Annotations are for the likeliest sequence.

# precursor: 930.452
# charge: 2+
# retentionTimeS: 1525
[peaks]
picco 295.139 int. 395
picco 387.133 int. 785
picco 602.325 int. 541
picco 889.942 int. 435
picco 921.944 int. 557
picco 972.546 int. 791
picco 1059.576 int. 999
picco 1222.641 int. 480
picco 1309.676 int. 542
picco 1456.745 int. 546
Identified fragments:
- 602.33: y5
- 972.55: y9
- 1059.58: y10
- 1222.64: y11
- 1309.68: y12
- 1456.75: y13
- 387.13: b4-NH3
- 921.94: p-NH3++
Best candidate: QAGM[Oxidation]FSYSGLTVEQVAR, probability 90%
Modifications: oxidation on M4 | Formula: C80H126N22O27S | Explained intensity: 86% | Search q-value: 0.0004 | Precursor neutral mass: 1858.889 Da | Stretches of unproven order: Q1-M4, G9-V12, E13-R17

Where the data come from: Recorded for this sample: material: biological traces on historical clothing; extract: SDS-PAGE single band, trypsin digest. The protease here was trypsin. Data acquired on Orbitrap Astral.